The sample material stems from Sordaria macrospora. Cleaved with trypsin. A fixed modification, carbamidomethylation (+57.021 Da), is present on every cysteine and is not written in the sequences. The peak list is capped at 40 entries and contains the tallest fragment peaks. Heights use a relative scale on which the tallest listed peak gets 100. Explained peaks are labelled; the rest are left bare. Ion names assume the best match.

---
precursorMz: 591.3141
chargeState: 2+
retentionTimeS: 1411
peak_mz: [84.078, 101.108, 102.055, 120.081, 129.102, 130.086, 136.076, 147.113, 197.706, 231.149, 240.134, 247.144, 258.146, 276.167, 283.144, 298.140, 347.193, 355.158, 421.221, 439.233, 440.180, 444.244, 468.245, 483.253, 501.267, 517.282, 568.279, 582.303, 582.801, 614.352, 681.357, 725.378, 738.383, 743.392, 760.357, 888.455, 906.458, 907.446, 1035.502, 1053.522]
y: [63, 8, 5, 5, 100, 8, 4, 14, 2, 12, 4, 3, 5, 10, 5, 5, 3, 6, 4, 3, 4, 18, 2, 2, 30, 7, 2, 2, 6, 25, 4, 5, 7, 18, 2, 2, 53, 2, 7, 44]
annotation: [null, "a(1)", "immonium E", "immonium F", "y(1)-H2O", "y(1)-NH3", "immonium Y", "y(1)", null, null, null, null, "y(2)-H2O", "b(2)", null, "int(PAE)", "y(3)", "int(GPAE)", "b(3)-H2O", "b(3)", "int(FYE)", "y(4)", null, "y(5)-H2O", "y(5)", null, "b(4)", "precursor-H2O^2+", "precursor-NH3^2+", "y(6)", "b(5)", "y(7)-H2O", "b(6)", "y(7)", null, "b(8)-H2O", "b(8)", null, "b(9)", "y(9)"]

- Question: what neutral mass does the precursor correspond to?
  Neutral mass = 2 × (m/z − 1.00728) = 1180.614 Da.

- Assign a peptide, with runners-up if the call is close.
  KFYELGPAEK (99%)

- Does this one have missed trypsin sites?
  It contains 1, located after K1.